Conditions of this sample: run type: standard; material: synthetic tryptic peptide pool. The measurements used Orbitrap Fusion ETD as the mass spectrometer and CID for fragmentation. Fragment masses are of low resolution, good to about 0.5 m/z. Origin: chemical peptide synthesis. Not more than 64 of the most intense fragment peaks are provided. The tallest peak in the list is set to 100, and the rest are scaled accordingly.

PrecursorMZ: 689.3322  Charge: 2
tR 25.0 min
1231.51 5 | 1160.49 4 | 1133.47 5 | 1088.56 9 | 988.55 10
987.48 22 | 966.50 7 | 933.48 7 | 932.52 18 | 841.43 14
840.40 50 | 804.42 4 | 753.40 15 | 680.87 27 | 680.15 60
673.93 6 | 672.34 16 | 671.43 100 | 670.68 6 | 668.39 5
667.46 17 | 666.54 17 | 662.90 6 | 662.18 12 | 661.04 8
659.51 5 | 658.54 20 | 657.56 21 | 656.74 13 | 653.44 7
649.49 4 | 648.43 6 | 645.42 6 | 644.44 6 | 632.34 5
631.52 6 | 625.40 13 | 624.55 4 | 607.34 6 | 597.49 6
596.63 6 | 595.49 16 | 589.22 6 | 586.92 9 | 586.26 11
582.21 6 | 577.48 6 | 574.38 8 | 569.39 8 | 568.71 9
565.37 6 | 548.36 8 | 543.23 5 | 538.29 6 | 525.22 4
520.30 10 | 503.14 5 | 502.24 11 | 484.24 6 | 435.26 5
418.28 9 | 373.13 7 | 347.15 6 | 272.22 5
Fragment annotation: 418.28 y4+; 565.37 y5+; 666.54 y6+; 753.40 y7+; 840.40 y8+; 987.48 y9+; 1088.56 y10+; 595.49 y11++; 538.29 b5+; 625.40 b6+; 1160.49 b11+; 1231.51 b12+; 548.36 y5-NH3+; 648.43 y6-H2O+; 586.26 y11-H2O++; 272.22 b3-H2O+; 373.13 b4-H2O+; 520.30 b5-H2O+; 607.34 b6-H2O+; 680.15 parent-H2O++; 841.43 y8+ 13C; 988.55 y9+ 13C
Ranked matches:
* STTTFSSTM(ox)SLAK - high, 99%
PTMs: oxidation on M9 | Formula: C57H96N14O23S | Calculated mass: 1376.6493 Da | Error: +0.4 ppm | Matched intensity: 41% | Cleavages seen: 10 of 12 | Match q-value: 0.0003 | Specificity: one end was not made by the enzyme